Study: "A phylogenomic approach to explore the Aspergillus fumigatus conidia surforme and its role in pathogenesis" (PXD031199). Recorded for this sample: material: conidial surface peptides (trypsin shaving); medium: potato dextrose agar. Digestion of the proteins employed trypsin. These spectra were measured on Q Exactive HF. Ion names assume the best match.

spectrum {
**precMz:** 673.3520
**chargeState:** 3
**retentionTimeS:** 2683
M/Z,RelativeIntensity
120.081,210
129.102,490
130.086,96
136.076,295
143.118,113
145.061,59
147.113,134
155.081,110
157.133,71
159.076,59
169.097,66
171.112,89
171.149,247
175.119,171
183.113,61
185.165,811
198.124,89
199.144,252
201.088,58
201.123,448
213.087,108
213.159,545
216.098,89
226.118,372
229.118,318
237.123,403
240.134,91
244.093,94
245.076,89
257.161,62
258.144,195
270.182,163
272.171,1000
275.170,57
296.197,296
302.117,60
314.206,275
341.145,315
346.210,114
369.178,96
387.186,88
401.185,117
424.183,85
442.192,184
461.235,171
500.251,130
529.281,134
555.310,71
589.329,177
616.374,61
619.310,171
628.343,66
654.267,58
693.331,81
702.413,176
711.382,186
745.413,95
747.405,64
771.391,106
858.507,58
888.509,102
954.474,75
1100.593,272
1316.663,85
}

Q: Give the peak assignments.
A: y1-18 at 129.102 | y1-17 at 130.086 | immonium Y at 136.076 | y1 at 147.113 | a2 at 185.165 | b2 at 213.159 | y2-18 at 257.161 | y2-17 at 258.144 | y2 at 275.170 | b3-18 at 296.197 | b3 at 314.206 | int PQD at 341.145 | y3 at 346.210 | int PQDT at 442.192 | y4 at 461.235 | y5 at 589.329 | y6 at 702.413 | y14(2+) at 771.391 | y8 at 888.509 | y10 at 1100.593

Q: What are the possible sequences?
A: LVTYPQDTPDSVIKDAQK
Confidence: high, 99%

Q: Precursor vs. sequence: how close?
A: m/z calculated: 673.3529. Resulting error: -1.3 ppm.

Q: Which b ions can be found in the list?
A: b2 and b3.